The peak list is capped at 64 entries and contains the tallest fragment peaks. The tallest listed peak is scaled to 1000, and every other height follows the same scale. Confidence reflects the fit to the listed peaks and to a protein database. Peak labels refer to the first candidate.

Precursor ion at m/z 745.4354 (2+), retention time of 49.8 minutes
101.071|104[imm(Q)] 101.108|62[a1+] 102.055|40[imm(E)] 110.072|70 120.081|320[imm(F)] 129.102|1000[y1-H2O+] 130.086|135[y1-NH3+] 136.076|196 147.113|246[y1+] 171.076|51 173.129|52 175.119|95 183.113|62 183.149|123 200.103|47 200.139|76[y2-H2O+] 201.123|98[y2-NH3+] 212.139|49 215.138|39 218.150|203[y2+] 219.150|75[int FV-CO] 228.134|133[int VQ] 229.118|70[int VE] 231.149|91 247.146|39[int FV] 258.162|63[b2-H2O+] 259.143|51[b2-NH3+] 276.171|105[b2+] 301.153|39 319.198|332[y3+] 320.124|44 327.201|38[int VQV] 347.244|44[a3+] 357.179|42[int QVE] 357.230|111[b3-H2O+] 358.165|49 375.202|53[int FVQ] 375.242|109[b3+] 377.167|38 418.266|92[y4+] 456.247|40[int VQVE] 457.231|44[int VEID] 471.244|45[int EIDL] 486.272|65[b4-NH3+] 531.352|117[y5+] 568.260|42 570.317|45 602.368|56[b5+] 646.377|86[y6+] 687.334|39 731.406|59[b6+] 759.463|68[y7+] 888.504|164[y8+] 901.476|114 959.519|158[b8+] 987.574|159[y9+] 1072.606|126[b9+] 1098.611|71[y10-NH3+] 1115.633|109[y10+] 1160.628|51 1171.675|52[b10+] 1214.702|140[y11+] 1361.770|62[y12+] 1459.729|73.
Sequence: KFVQVEIDLVTAK (99%)
PTMs: none; Formula: C69H116N16O20; Precursor mass error: +0.7 ppm; Matched intensity: 79%; Taxon: Drosophila melanogaster

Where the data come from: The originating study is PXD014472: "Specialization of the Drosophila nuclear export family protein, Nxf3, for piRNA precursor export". Origin (species): Drosophila melanogaster. Sample conditions: strain: w1118; material: ovary; genotype: wild type (control); time: 3-5 days old; treatment: Nxf3 immunoprecipitation; extract: anti-Nxf3 immunoprecipitate, on-bead trypsin digest. Proteins were cut into peptides with trypsin. Tandem mass spectra were obtained on Q Exactive HF by means of HCD fragmentation.